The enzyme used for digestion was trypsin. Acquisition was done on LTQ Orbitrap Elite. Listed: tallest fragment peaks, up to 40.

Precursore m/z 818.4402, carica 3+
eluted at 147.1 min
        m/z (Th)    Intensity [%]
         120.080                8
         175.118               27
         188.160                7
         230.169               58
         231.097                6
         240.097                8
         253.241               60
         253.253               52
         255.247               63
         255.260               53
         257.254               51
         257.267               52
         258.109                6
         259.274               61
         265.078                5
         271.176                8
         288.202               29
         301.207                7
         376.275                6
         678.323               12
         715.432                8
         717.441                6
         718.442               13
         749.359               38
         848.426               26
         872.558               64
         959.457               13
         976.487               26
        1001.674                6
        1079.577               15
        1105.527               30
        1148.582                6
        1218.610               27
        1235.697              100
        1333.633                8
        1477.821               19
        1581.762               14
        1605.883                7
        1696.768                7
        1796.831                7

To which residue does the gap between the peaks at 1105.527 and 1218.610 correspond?
For a gap of 113.083, the match is leucine or isoleucine (L/I), with residue mass 113.084.

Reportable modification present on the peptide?
Yes. To be listed: a TMT 6/10/11-plex tag on the N-terminus, a TMT 6/10/11-plex tag on K2 and carbamidomethylation on C13.

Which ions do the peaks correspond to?
  120.080 F immonium
  175.118 y1+
  230.169 cleaved tag
  231.097 int(TE)
  240.097 int(EQ-H2O)
  258.109 int(EQ)
  271.176 y2-NH3+
  288.202 y2+
  301.207 b1+
  678.323 y5+
  749.359 y6+
  848.426 y7+
  872.558 b4+
  959.457 y8-NH3+
  976.487 y8+
  1105.527 y9+
  1218.610 y10+
  1235.697 b7+
  1333.633 y11+
  1477.821 b9+
  1581.762 y13+
  1605.883 b10+
  1696.768 y14+

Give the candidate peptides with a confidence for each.
[TMT6plex]-AK[TMT6plex]VDFTDIEQVAC[Carbamidomethyl]TEIR (99%)